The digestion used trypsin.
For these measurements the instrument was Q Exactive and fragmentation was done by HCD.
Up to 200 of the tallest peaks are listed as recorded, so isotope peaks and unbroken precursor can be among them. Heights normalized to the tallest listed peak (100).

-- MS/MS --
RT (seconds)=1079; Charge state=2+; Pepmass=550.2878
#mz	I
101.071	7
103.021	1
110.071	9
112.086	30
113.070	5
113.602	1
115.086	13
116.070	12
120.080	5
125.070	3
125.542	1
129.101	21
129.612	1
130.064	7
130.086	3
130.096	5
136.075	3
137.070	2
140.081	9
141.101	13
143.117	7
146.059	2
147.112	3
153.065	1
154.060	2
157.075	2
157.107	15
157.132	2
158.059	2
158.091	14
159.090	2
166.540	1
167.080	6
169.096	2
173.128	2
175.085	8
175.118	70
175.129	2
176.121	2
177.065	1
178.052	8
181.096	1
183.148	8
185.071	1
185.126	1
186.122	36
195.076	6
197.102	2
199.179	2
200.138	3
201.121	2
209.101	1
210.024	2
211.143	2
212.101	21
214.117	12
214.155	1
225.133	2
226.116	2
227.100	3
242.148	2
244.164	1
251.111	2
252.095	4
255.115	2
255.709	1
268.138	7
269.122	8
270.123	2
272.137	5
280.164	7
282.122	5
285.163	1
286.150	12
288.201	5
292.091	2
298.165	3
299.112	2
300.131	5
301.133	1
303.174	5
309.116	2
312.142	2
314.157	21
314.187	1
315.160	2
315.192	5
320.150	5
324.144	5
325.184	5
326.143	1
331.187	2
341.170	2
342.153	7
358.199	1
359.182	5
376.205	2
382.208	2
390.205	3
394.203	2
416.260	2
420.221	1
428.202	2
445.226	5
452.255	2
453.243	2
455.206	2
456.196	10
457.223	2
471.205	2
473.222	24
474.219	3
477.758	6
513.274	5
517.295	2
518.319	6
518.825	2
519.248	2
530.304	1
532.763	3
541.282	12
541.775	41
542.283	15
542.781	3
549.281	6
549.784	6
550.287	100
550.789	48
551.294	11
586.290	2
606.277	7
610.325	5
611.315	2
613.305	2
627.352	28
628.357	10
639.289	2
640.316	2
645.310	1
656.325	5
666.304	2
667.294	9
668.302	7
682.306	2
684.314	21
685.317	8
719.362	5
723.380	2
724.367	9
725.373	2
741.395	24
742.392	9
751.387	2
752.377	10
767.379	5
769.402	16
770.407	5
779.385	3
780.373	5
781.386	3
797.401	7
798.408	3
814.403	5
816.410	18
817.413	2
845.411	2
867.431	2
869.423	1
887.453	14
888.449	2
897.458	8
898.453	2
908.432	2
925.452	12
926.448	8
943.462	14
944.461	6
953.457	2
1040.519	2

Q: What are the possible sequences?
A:
- RW[Oxidation]NPNIQR [very likely]

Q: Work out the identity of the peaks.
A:
175.118 → y1
303.174 → y2
416.260 → y3
530.304 → y4
627.352 → y5
741.395 → y6
943.462 → y7
359.182 → b2
473.222 → b3
684.314 → b5
797.401 → b6
925.452 → b7
157.107 → y1-H2O
158.091 → y1-NH3
285.163 → y2-H2O
286.150 → y2-NH3
513.274 → y4-NH3
610.325 → y5-NH3
724.367 → y6-NH3
341.170 → b2-H2O
342.153 → b2-NH3
455.206 → b3-H2O
456.196 → b3-NH3
666.304 → b5-H2O
667.294 → b5-NH3
779.385 → b6-H2O
780.373 → b6-NH3
390.205 → b6-H2O++
908.432 → b7-NH3
331.187 → a2
445.226 → a3
656.325 → a5
769.402 → a6
897.458 → a7
541.282 → precursor-H2O++
541.775 → precursor-NH3++
550.287 → precursor++
212.101 → internal NP
214.155 → internal IQ-CO
242.148 → internal IQ
325.184 → internal PNI
326.143 → internal NPN
453.243 → internal PNIQ
101.071 → Q immonium
112.086 → R-NH3 immonium
159.090 → W immonium
176.121 → y1 isotope
550.789 → precursor++ isotope
551.294 → precursor++ 2nd isotope
628.357 → y5 isotope
668.302 → b5-NH3 isotope
685.317 → b5 isotope
725.373 → y6-NH3 isotope
742.392 → y6 isotope
770.407 → a6 isotope
798.408 → b6 isotope
926.448 → b7 isotope
944.461 → y7 isotope

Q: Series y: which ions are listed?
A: y1, y2, y3, y4, y5, y6 and y7.